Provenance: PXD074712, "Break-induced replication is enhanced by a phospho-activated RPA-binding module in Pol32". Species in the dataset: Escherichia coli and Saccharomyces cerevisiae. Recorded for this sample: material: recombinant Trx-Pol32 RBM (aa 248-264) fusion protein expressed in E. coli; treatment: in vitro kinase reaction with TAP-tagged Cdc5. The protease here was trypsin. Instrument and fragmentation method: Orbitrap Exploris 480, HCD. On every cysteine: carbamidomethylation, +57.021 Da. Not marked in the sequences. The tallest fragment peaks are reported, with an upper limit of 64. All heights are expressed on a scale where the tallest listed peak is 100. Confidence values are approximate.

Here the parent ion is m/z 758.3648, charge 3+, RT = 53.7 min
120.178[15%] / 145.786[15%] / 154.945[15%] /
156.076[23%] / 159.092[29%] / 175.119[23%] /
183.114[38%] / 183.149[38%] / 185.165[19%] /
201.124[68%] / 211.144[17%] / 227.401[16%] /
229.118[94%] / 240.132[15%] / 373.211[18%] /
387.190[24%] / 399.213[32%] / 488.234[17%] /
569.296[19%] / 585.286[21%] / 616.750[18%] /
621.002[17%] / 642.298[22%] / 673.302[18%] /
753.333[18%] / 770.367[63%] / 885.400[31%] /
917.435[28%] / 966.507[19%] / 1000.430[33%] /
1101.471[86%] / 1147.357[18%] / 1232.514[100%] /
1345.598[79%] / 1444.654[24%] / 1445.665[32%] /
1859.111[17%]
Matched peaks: [(1232.514, "y10"), (229.118, "b2"), (1101.471, "y9"), (1345.598, "y11"), (201.124, "a2"), (770.367, "y6"), (1000.430, "y8"), (1445.665, "y12+i"), (399.213, "y3"), (885.400, "y7"), (159.092, "immonium W"), (1444.654, "y12"), (175.119, "y1"), (585.286, "y4"), (753.333, "y6-NH3"), (373.211, "int(TTGL)"), (616.750, "y10(2+)"), (673.302, "y11(2+)")]
Top candidate: LDIDTTGLVLMTDDGQWSHR
ID confidence: confident
Mods: none
Chemical formula: C97H153N27O34S
Calculated monoisotopic mass: 2272.0794 Da
Precursor mass error: -3.0 ppm
Intensity explained: 67%
Bond coverage: 11 of 19
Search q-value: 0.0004
From protein: Ribosomal small subunit pseudouridine synthase A (rsuA, P0AA45)
Location: 101-120
Observed mass: 2272.073 Da